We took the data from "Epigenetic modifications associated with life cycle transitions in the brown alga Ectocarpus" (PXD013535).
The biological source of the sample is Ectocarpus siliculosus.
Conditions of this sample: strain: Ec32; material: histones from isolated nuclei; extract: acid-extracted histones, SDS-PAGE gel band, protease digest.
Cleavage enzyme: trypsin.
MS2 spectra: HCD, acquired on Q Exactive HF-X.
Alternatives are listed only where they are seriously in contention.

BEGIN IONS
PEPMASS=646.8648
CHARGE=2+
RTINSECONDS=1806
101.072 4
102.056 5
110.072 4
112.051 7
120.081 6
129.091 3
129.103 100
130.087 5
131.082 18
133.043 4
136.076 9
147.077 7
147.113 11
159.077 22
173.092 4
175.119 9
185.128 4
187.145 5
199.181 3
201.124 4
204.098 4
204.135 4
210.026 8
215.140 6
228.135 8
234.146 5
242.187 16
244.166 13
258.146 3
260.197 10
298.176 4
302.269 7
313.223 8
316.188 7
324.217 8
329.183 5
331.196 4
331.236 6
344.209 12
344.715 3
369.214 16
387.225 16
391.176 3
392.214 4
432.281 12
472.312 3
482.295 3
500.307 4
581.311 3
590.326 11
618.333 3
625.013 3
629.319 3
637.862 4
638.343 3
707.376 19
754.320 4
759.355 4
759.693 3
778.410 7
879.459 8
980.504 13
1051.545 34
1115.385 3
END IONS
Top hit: IKATTAPAFSASK
Probability: 0.99
PTMs: none
Molecular formula: C58H97N15O18
Theoretical neutral mass: 1291.7136 Da
Explained intensity: 49%
Bond coverage: 9 of 12
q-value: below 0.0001
Source protein: DNA-binding protein HU (Esi_0076_0101, D8LST5)
Position in protein: 137-149
Organism: Ectocarpus siliculosus
Measured neutral mass: 1291.715 Da
Order not fixed by the main ion series: P7-F9, S10-A11
Peak annotations: y1 = 147.113; y2 = 234.146; y4 = 392.214; y7 = 707.376; y8 = 778.410; y9 = 879.459; y10 = 980.504; y11 = 1051.545; y12²⁺ = 590.326; b2 = 242.187; b3 = 313.223; y1-H2O = 129.103; y1-NH3 = 130.087; y12-H2O²⁺ = 581.311; b8-NH3²⁺ = 369.214; precursor-H2O²⁺ = 637.862; precursor-NH3²⁺ = 638.343; imm(F) = 120.081